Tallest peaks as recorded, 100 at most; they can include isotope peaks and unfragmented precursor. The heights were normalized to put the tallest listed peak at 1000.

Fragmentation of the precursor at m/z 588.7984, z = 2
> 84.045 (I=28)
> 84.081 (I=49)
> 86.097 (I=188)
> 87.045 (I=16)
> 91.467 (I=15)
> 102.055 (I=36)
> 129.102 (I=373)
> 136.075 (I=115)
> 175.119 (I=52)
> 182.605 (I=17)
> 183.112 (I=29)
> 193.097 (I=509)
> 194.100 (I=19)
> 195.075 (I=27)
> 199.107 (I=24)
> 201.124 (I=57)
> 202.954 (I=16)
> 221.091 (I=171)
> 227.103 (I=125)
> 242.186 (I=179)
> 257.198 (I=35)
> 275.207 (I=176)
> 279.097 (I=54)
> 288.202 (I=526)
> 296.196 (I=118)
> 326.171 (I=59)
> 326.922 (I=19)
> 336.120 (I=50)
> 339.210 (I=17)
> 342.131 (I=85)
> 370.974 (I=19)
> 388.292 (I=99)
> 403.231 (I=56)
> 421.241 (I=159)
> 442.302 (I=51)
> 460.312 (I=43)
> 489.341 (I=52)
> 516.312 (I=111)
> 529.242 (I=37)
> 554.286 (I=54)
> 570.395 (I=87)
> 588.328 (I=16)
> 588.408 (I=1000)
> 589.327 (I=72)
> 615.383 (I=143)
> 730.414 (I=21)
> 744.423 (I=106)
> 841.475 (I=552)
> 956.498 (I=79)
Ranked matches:
  GYDPEVIDIR (prob. 99%)
Mods: none
Elemental formula: C52H81N13O18
Bonds covered: 8 of 9
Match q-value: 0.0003
Order not shown by the fragments: G1-Y2
Ions assigned:
- 841.475: y_7+
- 288.202: y_2+
- 193.097: a_2+
- 86.097: imm L/I
- 221.091: b_2+
- 421.241: y_7++
- 615.383: y_5+
- 227.103: PE internal
- 136.075: imm Y
- 516.312: y_4+
- 744.423: y_6+
- 342.131: DPE internal
- 956.498: y_8+
- 326.171: PEV internal
- 403.231: y_3+
- 279.097: YD internal
- 175.119: y_1+
- 336.120: b_3+
- 102.055: imm E
- 84.045: imm E-H2O
- 199.107: PE-CO internal
- 194.100: a_2+ iso1

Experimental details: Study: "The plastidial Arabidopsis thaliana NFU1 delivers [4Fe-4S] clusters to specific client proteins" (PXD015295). The sample was prepared from Arabidopsis thaliana. Sample details: material: seedlings; time: 14 days; extract: anti-GFP co-immunoprecipitate. Proteins were proteolysed with trypsin. Measurements were performed with Q Exactive as the instrument. The peak lists were processed by MaxQuant, which moves fragments of known charge to their 1+ m/z.